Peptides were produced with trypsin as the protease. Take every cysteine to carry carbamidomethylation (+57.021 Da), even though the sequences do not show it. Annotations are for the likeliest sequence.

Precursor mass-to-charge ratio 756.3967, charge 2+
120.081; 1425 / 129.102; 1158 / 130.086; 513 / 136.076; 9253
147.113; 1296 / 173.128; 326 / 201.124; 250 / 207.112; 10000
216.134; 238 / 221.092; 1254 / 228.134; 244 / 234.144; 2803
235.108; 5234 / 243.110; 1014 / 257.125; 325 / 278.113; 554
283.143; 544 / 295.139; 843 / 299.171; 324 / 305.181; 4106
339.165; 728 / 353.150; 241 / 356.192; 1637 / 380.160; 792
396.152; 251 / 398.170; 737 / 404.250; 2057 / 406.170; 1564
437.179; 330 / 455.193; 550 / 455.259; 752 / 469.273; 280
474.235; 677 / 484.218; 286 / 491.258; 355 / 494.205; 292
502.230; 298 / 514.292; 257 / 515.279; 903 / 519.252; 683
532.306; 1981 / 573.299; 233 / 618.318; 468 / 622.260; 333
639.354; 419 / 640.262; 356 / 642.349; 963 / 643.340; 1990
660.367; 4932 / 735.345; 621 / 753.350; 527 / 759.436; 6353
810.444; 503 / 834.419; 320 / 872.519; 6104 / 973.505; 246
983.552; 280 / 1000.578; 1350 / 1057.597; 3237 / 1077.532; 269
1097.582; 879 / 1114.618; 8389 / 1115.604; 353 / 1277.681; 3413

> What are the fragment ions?
y1 at 147.113; y2 at 234.144; y3 at 305.181; y4 at 404.250; y5 at 532.306; y6 at 660.367; y7 at 759.436; y8 at 872.519; y9 at 1000.578; y10 at 1057.597; y11 at 1114.618; y12 at 1277.681; b2 at 235.108; b3 at 398.170; b4 at 455.193; b7 at 753.350; y1-H2O at 129.102; y1-NH3 at 130.086; y2-H2O at 216.134; y5-H2O at 514.292; y5-NH3 at 515.279; y6-H2O at 642.349; y6-NH3 at 643.340; y9-NH3 at 983.552; y11-NH3 at 1097.582; b3-H2O at 380.160; b4-H2O at 437.179; b5-H2O at 494.205; b6-H2O at 622.260; b7-H2O at 735.345; b8-H2O at 834.419; a2 at 207.112; internal YG at 221.092; internal VQ at 228.134; internal GGQ at 243.110; internal QQ at 257.125; internal YGG at 278.113; internal GQL at 299.171; internal VQQ at 356.192; internal YGGQ at 406.170; internal VQQV at 455.259; internal QLVQ at 469.273; immonium F at 120.081; immonium Y at 136.076

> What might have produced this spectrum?
SFYGGQLVQQVASK, probability 99%

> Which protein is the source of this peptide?
USP domain-containing protein (SMACR_06496, A0A8S8ZJD6), residues 1729 to 1742.